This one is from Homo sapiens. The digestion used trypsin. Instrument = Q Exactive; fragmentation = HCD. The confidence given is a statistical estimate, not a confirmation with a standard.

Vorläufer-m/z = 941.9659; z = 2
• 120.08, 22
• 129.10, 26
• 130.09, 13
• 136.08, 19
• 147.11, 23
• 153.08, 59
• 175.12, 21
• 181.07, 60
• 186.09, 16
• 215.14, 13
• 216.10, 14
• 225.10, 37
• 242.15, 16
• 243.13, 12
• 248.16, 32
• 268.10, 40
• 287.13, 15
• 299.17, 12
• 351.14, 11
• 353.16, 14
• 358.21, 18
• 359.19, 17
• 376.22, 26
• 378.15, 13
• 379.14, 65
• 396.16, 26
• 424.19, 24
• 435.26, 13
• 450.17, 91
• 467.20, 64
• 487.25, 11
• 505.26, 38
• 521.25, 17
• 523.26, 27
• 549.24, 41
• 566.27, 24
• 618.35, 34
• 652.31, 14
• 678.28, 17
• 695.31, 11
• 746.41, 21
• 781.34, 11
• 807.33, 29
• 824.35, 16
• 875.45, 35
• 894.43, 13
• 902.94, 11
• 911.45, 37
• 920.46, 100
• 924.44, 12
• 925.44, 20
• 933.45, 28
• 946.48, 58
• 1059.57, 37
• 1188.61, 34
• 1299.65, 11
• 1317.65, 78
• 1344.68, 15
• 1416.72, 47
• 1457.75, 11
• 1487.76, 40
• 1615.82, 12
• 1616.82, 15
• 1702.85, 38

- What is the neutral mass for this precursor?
  The m/z less the proton mass (1.00728), all multiplied by 2, is 1881.917 Da.

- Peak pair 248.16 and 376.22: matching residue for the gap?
  Gap: 128.06 | Match: glutamine (Q) | Residue mass: 128.06

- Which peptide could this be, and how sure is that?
  [+43.0058]-HSQAVEELAEQLEQTK, probability 90%

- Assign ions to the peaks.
  y1-H2O 129.10, y1-NH3 130.09, y1 147.11, a1 153.08, b1 181.07, internal-EL-CO 215.14, internal-SQ 216.10, internal-QL 242.15, internal-EL 243.13, y2 248.16, b2 268.10, internal-SQA 287.13, internal-QAV 299.17, y3-H2O 358.21, y3-NH3 359.19, y3 376.22, b3-H2O 378.15, b3-NH3 379.14, b3 396.16, b4-NH3 450.17, b4 467.20, y4-H2O 487.25, y4 505.26, b5-NH3 549.24, b5 566.27, y5 618.35, b6-NH3 678.28, b6 695.31, y6 746.41, b7-NH3 807.33, b7 824.35, y7 875.45, prec-NH3++ 933.45, y8 946.48, y9 1059.57, y10 1188.61, y11 1317.65, y12 1416.72, y13 1487.76, y14 1615.82, y14 iso1 1616.82, y15 1702.85

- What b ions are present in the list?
  b1, b2, b3, b4, b5, b6 and b7.

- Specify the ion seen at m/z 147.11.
  Ion: y1. m/z: 147.11. Corresponds to the last residue (K), charge 1+.